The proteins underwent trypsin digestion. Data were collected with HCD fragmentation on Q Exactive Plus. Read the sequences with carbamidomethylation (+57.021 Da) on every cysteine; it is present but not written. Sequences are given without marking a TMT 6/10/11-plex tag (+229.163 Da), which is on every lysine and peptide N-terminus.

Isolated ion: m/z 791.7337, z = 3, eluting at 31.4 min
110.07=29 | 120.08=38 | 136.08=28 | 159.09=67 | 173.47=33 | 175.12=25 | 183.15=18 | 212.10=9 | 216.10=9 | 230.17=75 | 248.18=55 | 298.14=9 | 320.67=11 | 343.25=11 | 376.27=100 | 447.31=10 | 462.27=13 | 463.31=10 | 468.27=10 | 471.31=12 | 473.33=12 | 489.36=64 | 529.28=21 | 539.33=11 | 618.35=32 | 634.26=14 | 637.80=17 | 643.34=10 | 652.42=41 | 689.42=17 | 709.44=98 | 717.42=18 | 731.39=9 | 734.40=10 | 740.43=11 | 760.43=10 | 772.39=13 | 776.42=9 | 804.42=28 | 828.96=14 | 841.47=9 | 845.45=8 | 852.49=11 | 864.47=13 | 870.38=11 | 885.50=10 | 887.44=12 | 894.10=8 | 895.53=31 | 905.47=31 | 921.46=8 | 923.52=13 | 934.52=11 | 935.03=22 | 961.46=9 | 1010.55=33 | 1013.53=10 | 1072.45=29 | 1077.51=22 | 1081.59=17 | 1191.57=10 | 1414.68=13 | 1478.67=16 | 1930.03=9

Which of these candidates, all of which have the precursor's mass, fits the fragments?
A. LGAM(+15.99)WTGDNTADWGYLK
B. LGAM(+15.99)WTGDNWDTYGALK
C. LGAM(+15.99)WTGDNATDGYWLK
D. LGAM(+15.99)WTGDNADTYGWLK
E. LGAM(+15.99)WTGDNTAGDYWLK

Choice A (LGAM(+15.99)WTGDNTADWGYLK). Per candidate, the matched b and y ions number 15 for A, 9 for B, 12 for C, 11 for D and 11 for E.

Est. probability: 99%
Annotated peaks:
376.27	y1
489.36	y2
652.42	y3
709.44	y4
895.53	y5
1010.55	y6
1081.59	y7
343.25	b1
471.31	b3
618.35	b4
804.42	b5
905.47	b6
1077.51	b8
1191.57	b9
1478.67	b12
740.43	b5-CH4SO
841.47	b6-CH4SO
1013.53	b8-CH4SO
1414.68	b12-CH4SO
216.10	NT internal
136.08	imm Y
159.09	imm W
230.17	intact tag